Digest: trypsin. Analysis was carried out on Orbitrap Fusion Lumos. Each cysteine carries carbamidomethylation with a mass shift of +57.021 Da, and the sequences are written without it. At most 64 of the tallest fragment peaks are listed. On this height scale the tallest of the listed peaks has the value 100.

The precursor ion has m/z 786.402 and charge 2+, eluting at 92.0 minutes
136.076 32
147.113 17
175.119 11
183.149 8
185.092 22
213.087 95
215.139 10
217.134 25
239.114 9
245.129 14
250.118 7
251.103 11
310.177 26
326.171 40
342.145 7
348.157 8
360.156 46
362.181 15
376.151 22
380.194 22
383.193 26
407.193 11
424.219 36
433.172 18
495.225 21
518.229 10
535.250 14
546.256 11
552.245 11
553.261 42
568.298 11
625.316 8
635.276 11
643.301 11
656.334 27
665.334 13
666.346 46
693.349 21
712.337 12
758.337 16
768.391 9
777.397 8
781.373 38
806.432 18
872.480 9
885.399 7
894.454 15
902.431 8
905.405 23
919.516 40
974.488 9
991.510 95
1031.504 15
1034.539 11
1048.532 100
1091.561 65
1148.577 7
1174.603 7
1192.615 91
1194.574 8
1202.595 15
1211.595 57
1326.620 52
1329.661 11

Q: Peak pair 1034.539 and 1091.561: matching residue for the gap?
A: The residue matching the gap of 57.022 is glycine (G), residue mass 57.021.

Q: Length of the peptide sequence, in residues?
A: The peptide is 13 residues long.

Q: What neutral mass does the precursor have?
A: Neutral mass: 1570.789 Da; formula: (m/z − 1.00728) × 2.

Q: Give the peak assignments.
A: {"1192.615": "y10", "1091.561": "y9", "919.516": "y7", "656.334": "y11-18^2+", "380.194": "b3", "693.349": "y5", "806.432": "y6", "362.181": "b3-18", "665.334": "y11^2+", "1034.539": "y8", "175.119": "y1", "635.276": "b6-18", "1329.661": "y11", "215.139": "a2", "777.397": "p-18^2+", "1174.603": "y10-18"}

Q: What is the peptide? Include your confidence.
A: ELHTGDIIGQWFR (confidence 99%)
Looks chimeric with: FPDYGPLDIENYK (2+), giving y1 147.113, b2 245.129, y2 310.177, b3 360.156, y3 424.219, y4 553.261, y5 666.346, y6 781.373, y7 894.454, b8 905.405, y8 991.510, y9 1048.532, y10 1211.595, y11 1326.620